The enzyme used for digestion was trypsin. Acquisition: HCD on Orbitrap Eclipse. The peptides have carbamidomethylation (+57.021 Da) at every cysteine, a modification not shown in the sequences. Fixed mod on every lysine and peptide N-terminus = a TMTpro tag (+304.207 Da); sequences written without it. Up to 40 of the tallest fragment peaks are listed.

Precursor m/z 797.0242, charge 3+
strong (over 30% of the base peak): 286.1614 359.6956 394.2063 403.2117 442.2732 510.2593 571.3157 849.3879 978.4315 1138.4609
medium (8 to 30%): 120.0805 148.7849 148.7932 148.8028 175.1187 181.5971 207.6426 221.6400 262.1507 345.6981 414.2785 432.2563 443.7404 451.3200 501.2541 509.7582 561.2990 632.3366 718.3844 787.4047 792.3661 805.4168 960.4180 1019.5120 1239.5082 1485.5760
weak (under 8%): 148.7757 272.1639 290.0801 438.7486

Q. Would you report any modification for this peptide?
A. No, there is none to report.

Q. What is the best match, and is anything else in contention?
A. HEFSVDMTCEGCAEAVSR
Estimated probability: 99%

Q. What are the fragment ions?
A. 120.08 imm. F | 175.12 y_1 | 221.64 b_1^2 | 262.15 y_2 | 286.16 b_2^2 | 290.08 int(CE) | 359.70 b_3^2 | 394.21 b_4-H2O^2 | 403.21 b_4^2 | 414.28 a_1 | 432.26 y_4 | 442.27 b_1 | 443.74 b_5-H2O^2 | 501.25 b_6-H2O^2 | 510.26 b_6^2 | 561.30 y_5 | 571.32 b_2 | 632.34 y_6 | 718.38 b_3 | 787.40 b_4-H2O | 792.37 y_7 | 805.42 b_4 | 849.39 y_8 | 960.42 y_9-H2O | 978.43 y_9 | 1019.51 b_6 | 1138.46 y_10 | 1239.51 y_11 | 1485.58 y_13

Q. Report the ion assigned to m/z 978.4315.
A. At m/z 978.4315 the ion is y_9, which denotes the last 9 residues (EGCAEAVSR), charge 1+.